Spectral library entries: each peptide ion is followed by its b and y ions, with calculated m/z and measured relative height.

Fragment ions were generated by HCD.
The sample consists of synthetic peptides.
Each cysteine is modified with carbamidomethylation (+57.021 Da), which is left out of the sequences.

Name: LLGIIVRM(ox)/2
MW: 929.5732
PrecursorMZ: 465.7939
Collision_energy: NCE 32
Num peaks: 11
166.053 2 y1
227.175 29 b2
284.197 32 b3
322.154 4 y2
383.271 2 b7^2+
397.281 3 b4
421.223 14 y3
534.307 41 y4
647.391 8 y5
704.412 100 y6
817.496 13 y7

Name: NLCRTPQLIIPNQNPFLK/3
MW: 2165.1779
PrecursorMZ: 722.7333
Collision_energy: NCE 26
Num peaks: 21
147.113 2 y1
228.134 4 b2
435.716 13 b7^2+
479.261 47 y8^2+
492.258 57 b8^2+
504.318 4 y4
535.803 12 y9^2+
548.800 43 b9^2+
605.342 11 b10^2+
618.361 2 y5
645.314 2 b5
746.420 2 y6
860.462 4 y7
870.425 7 b7
957.515 100 y8
970.033 6 y16^2+
983.509 14 b8
1070.599 14 y9
1096.593 17 b9
1183.683 3 y10
1209.677 14 b10

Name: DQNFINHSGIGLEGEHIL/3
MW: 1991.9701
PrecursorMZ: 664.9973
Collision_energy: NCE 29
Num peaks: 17
132.102 83 y1
244.093 100 b2
245.186 57 y2
358.136 23 b3
382.245 28 y3
505.204 17 b4
568.309 45 y5
631.330 23 y12^2+
688.352 28 y13^2+
697.352 42 y6
744.894 42 y14^2+
810.436 29 y7
818.428 18 y15^2+
867.457 56 y8
875.450 68 y16^2+
1013.444 24 b9
1183.549 13 b11

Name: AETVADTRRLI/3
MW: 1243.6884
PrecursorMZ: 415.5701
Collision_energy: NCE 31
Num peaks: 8
201.087 16 b2
279.198 5 y4^2+
329.722 34 y5^2+
387.235 2 y6^2+
422.754 12 y7^2+
472.288 36 y8^2+
522.812 100 y9^2+
587.333 33 y10^2+

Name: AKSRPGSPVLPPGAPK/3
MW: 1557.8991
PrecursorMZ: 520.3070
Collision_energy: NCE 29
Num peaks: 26
147.113 4 y1
200.139 4 b2
244.166 11 y2
283.668 35 y6^2+
340.211 4 y7^2+
342.693 3 b7^2+
372.224 2 y4
391.219 16 b8^2+
440.754 33 b9^2+
443.272 1 b4
469.277 18 y5
497.296 38 b10^2+
545.822 4 b11^2+
558.824 1 y12^2+
566.330 100 y6
636.875 1 y13^2+
658.378 5 b14^2+
679.414 25 y7
680.391 51 y14^2+
684.379 8 b7
744.438 2 y15^2+
778.482 5 y8
875.535 1 y9
880.500 26 b9
993.584 15 b10
1116.641 2 y12

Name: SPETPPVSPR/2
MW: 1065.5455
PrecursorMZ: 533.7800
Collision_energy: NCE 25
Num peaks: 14
185.092 14 b2
272.172 2 y2
314.135 15 b3
326.692 27 y6^2+
359.204 5 y3
377.216 3 y7^2+
415.182 38 b4
490.264 19 y9^2+
512.235 1 b5
555.325 11 y5
652.378 100 y6
708.356 1 b7
753.425 20 y7
882.468 13 y8

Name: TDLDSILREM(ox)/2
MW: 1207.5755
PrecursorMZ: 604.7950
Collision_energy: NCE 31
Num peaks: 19
166.053 27 y1
217.082 97 b2
295.096 5 y2
330.166 20 b3
382.702 2 y6^2+
445.193 21 b4
451.197 48 y3
496.758 5 y8^2+
532.225 11 b5
554.271 2 y9^2+
564.281 88 y4
645.309 4 b6
677.365 39 y5
764.397 94 y6
879.424 100 y7
914.494 12 b8
992.508 42 y8
1043.537 6 b9
1107.535 9 y9

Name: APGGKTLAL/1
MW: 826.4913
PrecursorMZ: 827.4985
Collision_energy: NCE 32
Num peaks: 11
169.097 18 b2
226.119 6 b3
283.140 23 b4
411.235 82 b5
512.283 39 b6
545.366 8 y5
602.387 7 y6
625.367 100 b7
659.409 8 y7
696.404 70 b8
756.461 22 y8

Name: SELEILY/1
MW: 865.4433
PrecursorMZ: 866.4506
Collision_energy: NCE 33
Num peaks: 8
182.081 2 y1
217.082 52 b2
295.165 10 y2
330.166 61 b3
408.249 2 y3
459.209 100 b4
572.293 24 b5
685.377 3 b6

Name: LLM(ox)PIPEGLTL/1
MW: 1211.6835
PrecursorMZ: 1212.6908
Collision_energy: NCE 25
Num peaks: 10
374.211 18 b3
471.264 4 b4
584.348 26 b5
629.350 100 y6
810.443 7 b7
839.487 41 y8
867.464 5 b8
980.549 18 b9
986.523 10 y9
1081.596 8 b10

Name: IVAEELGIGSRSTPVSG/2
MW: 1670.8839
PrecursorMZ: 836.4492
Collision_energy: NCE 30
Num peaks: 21
163.071 7 y2
213.160 39 b2
284.197 18 b3
359.193 39 y4
413.239 14 b4
542.282 25 b5
655.366 11 b6
703.373 11 y7
712.388 14 b7
790.405 18 y8
798.933 4 b16^2+
847.427 79 y9
960.511 21 y10
1017.532 100 y11
1125.626 7 b11
1130.616 36 y12
1212.658 4 b12
1259.659 25 y13
1313.706 43 b13
1388.702 14 y14
1459.739 29 y15

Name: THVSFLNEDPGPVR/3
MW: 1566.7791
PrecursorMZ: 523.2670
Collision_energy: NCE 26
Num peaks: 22
175.119 3 y1
239.114 7 b2
263.161 43 y5^2+
320.674 4 y6^2+
338.182 8 b3
343.187 2 b6^2+
371.240 6 y3
400.208 2 b7^2+
425.214 5 b4
428.262 10 y4
442.217 3 y8^2+
464.730 5 b8^2+
522.243 2 b9^2+
525.314 100 y5
572.283 21 b5
640.341 10 y6
685.367 24 b6
769.384 5 y7
799.410 14 b7
883.427 4 y8
928.452 3 b8
1043.479 10 b9